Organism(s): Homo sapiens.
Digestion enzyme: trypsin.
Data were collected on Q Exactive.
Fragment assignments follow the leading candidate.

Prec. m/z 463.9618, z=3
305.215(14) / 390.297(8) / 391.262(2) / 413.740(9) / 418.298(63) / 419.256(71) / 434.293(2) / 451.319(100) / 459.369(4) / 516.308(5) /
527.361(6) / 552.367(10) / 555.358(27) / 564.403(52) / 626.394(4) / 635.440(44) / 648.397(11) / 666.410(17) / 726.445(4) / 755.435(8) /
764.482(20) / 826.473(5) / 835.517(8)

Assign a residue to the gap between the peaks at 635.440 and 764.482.
The spacing comes out at 129.042. That corresponds to glutamate (E), residue mass 129.043.

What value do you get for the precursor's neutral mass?
In daltons, 1388.864, from (m/z − 1.00728) × 3.

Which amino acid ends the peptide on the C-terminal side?
Lysine [K].

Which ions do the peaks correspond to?
451.319 (y1), 564.403 (y2), 635.440 (y3), 764.482 (y4), 835.517 (y5), 418.298 (b1), 555.358 (b2), 626.394 (b3), 755.435 (b4), 826.473 (b5), 413.740 (b5^2), 434.293 (y1-NH3), 527.361 (a2), 305.215 (tag ion)

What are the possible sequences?
(tmtpro)-LHAEAIK(tmtpro)
Conf.: very strong, 99%

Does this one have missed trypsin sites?
The peptide contains none.

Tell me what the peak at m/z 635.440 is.
What appears at m/z 635.440 is y3, namely the last 3 residues (AIK), charge 1+.